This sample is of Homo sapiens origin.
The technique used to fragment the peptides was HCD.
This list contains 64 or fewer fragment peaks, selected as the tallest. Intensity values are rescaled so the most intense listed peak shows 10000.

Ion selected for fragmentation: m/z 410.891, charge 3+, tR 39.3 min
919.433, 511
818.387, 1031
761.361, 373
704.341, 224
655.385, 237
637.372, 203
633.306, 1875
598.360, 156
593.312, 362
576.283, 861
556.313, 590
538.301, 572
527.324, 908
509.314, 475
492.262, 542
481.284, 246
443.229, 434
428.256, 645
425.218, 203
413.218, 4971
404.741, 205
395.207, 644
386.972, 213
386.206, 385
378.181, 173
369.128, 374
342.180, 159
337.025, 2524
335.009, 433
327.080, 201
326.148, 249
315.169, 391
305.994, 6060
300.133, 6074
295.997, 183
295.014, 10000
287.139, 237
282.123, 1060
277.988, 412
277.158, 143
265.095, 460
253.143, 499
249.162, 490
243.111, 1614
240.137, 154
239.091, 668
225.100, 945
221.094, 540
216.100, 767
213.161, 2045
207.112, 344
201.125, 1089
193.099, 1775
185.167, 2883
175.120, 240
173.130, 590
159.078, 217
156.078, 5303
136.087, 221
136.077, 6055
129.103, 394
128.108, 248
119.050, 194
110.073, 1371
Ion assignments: 110.073 [H immonium], 136.077 [Y immonium], 156.078 [y1], 159.078 [internal TG], 173.130 [internal VT-CO], 185.167 [a2], 193.099 [internal GY-CO], 201.125 [internal VT], 207.112 [y4 2+], 213.161 [b2], 216.100 [internal TGG], 221.094 [internal GY], 225.100 [y2-H2O], 243.111 [y2], 249.162 [internal YI-CO], 277.158 [internal YI], 282.123 [y3-H2O], 287.139 [internal TGGA], 300.133 [y3], 315.169 [internal VTGG], 395.207 [y4-H2O], 413.218 [y4], 509.314 [b6-H2O], 527.324 [b6], 576.283 [y5], 598.360 [b7], 633.306 [y6], 637.372 [b8-H2O], 655.385 [b8], 704.341 [y7], 761.361 [y8], 818.387 [y9], 919.433 [y10]
Likeliest peptide: VLVTGGAGYIGSH [confident]
Mods: none | Calculated mass: 1229.6404 Da | Bonds covered: 11 of 12 | Order taken from the database: V1-L2